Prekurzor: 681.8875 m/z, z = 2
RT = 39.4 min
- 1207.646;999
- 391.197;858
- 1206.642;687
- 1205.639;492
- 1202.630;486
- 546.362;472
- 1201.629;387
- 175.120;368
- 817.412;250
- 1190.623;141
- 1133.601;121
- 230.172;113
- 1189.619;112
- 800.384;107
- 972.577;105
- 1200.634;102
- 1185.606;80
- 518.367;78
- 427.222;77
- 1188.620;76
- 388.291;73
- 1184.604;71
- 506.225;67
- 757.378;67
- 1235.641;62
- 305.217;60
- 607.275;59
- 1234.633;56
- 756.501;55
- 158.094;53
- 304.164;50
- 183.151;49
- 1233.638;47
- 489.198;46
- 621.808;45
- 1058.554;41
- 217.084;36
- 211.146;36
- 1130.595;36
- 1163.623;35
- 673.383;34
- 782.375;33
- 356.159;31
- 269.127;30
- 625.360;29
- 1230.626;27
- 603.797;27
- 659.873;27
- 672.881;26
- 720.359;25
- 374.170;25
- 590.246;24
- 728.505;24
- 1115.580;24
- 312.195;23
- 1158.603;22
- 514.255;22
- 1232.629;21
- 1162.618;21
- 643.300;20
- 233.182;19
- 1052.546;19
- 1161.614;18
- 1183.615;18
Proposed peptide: [+42.0106]-AK[+304.2071]PLTDSER
Conf.: 99%
Modified residues: acetylation on the N-terminus and a TMTpro tag on K2
Elemental formula: C52[13C]7H100N14[15N]2O20
Monoisotopic mass: 1361.7475 Da
Precursor mass error: +9.5 ppm
Protein match: Glycogen phosphorylase, brain form (Pygb, Q8CI94)
Precursor neutral mass: 1361.760 Da
Stretches of unproven order: none
Fragment annotation:
175.120	y1
304.164	y2
391.197	y3
506.225	y4
607.275	y5
720.359	y6
817.412	y7
625.360	y8(2+)
546.362	b2
756.501	b4
972.577	b6
158.094	y1-NH3
374.170	y3-NH3
489.198	y4-NH3
590.246	y5-NH3
800.384	y7-NH3
518.367	a2
728.505	a4
672.881	precursor-H2O(2+)
312.195	internal-PLT
427.222	internal-PLTD
514.255	internal-PLTDS
643.300	internal-PLTDSE
305.217	tag ion
673.383	precursor-H2O(2+) M+1

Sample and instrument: The biological material was derived from Mus musculus. Experimental condition: run type: fraction series; material: cerebellum; fraction: 42. Enzymatic digestion was performed using trypsin. Fragmentation: HCD; instrument: Orbitrap Exploris 480.